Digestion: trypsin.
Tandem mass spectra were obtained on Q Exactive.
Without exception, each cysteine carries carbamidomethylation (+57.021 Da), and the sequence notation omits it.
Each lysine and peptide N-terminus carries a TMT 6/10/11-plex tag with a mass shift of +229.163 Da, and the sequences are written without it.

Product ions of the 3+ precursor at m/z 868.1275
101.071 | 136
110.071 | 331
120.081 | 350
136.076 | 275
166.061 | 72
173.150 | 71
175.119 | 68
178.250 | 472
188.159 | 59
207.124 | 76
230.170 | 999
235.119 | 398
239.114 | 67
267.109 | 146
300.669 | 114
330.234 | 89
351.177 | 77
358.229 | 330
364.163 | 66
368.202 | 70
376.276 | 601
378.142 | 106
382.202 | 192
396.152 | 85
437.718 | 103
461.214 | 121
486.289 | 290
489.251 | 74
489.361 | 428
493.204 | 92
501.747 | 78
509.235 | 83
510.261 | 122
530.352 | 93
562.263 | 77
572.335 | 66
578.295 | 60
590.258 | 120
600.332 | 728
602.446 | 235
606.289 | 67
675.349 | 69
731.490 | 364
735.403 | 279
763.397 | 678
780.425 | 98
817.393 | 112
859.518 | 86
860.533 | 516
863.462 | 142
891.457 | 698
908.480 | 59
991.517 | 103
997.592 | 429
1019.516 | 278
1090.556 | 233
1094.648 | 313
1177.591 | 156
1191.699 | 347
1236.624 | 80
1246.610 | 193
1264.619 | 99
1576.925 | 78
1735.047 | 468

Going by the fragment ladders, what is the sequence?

With m/z 868.1275 and charge 3+, the precursor has a neutral mass of 2601.361 Da.

Take water plus a proton (19.018) as the start and read the y series from the C-terminus:
y1 376.276: +357.258 = K(+229.16)
y2 489.361: +113.085 = L/I
y3 602.446: +113.085 = L/I
y4 731.490: +129.044 = E
y5 860.533: +129.043 = E
y6 997.592: +137.059 = H
y7 1094.648: +97.056 = P
y8 1191.699: +97.051 = P
End of the y ladder to MH+: 1410.67 = a gap, not read here

b series, read from the N-terminus, beginning at a proton (1.007):
b1 358.229: +357.222 = Q with the terminal +229.16
b2 486.289: +128.060 = Q
b3 600.332: +114.043 = N
b4 763.397: +163.065 = Y
b5 891.457: +128.060 = Q
b6 1019.516: +128.059 = Q
b7 1090.556: +71.040 = A
b8 1177.591: +87.035 = S
b9 1264.619: +87.028 = S

The complement of y 1191.699 lies 147.06 from b 1264.619: F

For the matched peptide, QQNYQQASSFPPHEELLK, the calculated mass is 2601.359 Da. These steps cannot tell L from I.

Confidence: firm, 99%
Peaks accounted for:
Q immonium 101.071
H immonium 110.071
F immonium 120.081
Y immonium 136.076
internal PH-28 207.124
tag ion 230.170
internal PH 235.119
internal HE-28 239.114
internal HE 267.109
a1 330.234
b1 358.229
internal PHE 364.163
y1 376.276
internal HEE-18 378.142
internal HEE 396.152
internal PPHE 461.214
b2 486.289
y2 489.361
internal PHEE 493.204
internal HEEL 509.235
a3 572.335
internal PPHEE 590.258
b3 600.332
y3 602.446
internal PHEEL 606.289
y4 731.490
a4 735.403
b4 763.397
y5 860.533
a5 863.462
b5 891.457
a6 991.517
y6 997.592
b6 1019.516
b7 1090.556
y7 1094.648
b8 1177.591
y8 1191.699
a9 1236.624
b9-18 1246.610
b9 1264.619